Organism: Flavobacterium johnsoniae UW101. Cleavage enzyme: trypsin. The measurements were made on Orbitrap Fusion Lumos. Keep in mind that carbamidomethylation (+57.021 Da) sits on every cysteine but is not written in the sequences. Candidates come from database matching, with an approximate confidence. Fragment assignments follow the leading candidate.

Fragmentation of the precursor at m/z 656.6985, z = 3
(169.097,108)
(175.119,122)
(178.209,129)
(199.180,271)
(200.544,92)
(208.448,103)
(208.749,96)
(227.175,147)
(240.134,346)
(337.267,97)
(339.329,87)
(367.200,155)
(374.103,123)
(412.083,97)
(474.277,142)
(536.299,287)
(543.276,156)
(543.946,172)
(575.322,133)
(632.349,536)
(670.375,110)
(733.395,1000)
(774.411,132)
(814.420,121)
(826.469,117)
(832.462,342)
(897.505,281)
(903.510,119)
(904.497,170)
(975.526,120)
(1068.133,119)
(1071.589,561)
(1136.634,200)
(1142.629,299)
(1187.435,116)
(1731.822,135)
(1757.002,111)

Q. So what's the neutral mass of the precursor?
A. From (m/z − 1.00728) × 3 we get 1967.074 Da.

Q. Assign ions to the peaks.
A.
ion	m/z
internal AP	169.097
y1	175.119
a2	199.180
b2	227.175
internal APA	240.134
y8²⁺	367.200
y5	474.277
y12²⁺	536.299
y6	575.322
y7	632.349
y8	733.395
b7	826.469
y9	832.462
b8	897.505
y10	903.510
y12	1071.589
b11	1136.634
y13	1142.629

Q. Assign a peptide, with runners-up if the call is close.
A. ILDEKNIAPAAVTGTGKGGR
Confidence: firm
Alternatives: none

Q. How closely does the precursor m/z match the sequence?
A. The mass error is -3.2 ppm, as the calculated m/z is 656.7006.

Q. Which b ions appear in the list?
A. b2, b7, b8 and b11.

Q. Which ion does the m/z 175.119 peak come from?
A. The peak at m/z 175.119 comes from y1, that is, the last residue (R), charge 1+.